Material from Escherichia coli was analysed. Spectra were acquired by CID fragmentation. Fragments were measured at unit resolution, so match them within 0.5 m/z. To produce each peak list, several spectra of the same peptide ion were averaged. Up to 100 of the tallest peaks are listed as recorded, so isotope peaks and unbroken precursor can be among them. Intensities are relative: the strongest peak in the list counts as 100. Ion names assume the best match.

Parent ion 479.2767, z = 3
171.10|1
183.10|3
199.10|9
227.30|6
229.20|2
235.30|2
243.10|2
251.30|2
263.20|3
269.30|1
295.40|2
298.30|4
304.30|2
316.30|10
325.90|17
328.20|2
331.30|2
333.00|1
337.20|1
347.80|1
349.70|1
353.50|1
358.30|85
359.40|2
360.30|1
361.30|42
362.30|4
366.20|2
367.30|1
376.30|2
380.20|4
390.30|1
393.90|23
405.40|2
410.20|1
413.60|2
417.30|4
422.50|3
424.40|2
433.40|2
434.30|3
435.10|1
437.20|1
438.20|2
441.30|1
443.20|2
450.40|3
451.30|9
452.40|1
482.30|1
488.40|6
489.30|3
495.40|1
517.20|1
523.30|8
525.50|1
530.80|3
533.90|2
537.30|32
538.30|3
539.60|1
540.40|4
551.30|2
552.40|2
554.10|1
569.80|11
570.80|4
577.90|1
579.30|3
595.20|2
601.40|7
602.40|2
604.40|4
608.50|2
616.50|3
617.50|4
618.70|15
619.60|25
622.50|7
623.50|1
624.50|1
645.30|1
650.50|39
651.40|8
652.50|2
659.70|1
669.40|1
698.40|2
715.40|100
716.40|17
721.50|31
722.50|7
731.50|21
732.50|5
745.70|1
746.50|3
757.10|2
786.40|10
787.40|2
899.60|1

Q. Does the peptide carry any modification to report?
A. None to report.

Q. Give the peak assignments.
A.
199.10	b2+
298.30	b3+
325.90	b7++
358.30	y6++
361.30	b8++
393.90	y7++
450.40	y8++
537.30	b6+
538.30	b6+ isotope
569.80	y11++
601.40	y5-NH3+
602.40	y5-NH3+ isotope
619.60	y12++
650.50	b7+
651.40	b7+ isotope
715.40	y6+
716.40	y6+ isotope
721.50	b8+
722.50	b8+ isotope
786.40	y7+
787.40	y7+ isotope

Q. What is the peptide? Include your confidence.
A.
  VVVPAAIAPEINDK - 99%